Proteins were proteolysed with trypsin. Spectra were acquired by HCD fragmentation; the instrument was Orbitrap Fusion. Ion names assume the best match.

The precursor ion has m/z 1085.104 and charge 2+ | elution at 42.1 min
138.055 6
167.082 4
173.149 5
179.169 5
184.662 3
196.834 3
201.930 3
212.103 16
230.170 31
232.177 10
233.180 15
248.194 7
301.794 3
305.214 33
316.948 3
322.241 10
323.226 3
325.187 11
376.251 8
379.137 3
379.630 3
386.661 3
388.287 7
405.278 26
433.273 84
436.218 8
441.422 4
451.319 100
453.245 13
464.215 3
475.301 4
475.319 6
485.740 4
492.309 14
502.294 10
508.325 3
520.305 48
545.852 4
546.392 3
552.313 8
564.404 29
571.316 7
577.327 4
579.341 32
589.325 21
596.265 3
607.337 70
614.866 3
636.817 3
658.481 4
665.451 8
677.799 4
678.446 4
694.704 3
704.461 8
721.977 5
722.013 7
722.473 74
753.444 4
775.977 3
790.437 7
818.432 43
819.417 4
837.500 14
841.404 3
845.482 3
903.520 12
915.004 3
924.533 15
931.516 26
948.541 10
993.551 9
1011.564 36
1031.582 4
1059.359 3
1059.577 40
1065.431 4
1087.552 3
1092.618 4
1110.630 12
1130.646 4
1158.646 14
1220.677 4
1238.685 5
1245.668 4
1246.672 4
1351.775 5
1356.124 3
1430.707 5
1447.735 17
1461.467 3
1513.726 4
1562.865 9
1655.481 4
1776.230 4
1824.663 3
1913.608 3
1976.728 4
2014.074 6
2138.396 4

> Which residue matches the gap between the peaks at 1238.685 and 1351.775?
The step is 113.090; leucine or isoleucine (L/I) has residue mass 113.084 and matches it.

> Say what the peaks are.
451.319 y1, 564.404 y2, 665.451 y3, 722.473 y4, 837.500 y5, 924.533 y6, 1011.564 y7, 1110.630 y8, 1238.685 y9, 1351.775 y10, 1562.865 y12, 433.273 b1, 520.305 b2, 607.337 b3, 818.432 b5, 931.516 b6, 1059.577 b7, 1158.646 b8, 1245.668 b9, 1447.735 b11, 546.392 y2-H2O, 704.461 y4-H2O, 993.551 y7-H2O, 1092.618 y8-H2O, 1220.677 y9-H2O, 502.294 b2-H2O, 589.325 b3-H2O, 1430.707 b11-NH3, 405.278 a1, 492.309 a2, 579.341 a3, 790.437 a5, 903.520 a6, 1031.582 a7, 1130.646 a8, 212.103 PN internal, 325.187 PNL internal, 453.245 PNLQ internal, 552.313 PNLQV internal, 305.214 tag ion, 1246.672 b9 isotope

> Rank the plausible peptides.
[+304.2071]-QSSPNLQVSSDGTLK[+304.2071]
Assignment confidence: firm
Other candidates: none close

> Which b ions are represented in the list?
b1, b2, b3, b5, b6, b7, b8, b9 and b11.

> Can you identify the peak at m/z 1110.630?
The peak at m/z 1110.630 is y8: the last 8 residues (VSSDGTLK), charge 1+.

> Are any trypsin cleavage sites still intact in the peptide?
No missed cleavages.